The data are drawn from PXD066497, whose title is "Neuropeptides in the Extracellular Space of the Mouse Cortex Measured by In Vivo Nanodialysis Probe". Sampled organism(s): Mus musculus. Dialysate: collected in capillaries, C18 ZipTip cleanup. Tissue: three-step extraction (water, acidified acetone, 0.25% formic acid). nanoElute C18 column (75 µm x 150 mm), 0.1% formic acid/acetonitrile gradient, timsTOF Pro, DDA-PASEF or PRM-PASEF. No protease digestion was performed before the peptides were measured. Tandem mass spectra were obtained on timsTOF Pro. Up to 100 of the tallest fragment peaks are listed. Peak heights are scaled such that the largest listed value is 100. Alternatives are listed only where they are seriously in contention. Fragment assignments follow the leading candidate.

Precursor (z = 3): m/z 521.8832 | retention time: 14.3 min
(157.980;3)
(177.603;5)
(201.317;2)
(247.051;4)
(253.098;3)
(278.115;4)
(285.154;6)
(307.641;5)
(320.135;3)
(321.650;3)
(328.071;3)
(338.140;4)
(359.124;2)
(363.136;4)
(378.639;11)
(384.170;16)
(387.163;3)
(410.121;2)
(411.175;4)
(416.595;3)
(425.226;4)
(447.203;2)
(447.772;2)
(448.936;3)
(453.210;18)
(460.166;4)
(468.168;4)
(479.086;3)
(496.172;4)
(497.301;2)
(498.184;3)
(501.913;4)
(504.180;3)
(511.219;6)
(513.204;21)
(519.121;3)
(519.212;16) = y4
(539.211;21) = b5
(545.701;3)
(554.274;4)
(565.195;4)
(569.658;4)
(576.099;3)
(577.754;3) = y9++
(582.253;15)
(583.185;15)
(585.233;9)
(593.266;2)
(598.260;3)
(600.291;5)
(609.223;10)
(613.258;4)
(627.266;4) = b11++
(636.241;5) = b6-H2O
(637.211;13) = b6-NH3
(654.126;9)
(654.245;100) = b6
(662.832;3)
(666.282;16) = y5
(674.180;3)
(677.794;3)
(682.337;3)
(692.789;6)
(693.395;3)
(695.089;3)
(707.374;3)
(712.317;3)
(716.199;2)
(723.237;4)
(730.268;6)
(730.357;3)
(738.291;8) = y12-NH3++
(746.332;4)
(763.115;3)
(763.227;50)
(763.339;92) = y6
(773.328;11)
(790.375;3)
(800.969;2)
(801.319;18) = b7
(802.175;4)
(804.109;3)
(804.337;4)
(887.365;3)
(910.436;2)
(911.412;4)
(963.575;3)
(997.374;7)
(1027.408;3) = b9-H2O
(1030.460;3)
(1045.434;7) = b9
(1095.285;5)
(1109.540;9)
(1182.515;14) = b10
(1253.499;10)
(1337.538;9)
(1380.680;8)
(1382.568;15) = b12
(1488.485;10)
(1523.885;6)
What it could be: {"ASHNEDFPFHAEY": 0.99}
Modifications: none
Theoretical neutral mass: 1562.6426 Da
Error: -9.5 ppm
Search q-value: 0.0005
Protein match: aldose reductase (Akr1b10, Q8BIV6)
Position in protein: 304-316
Measured neutral mass: 1562.628 Da
Order not fixed by the main ion series: A1-N4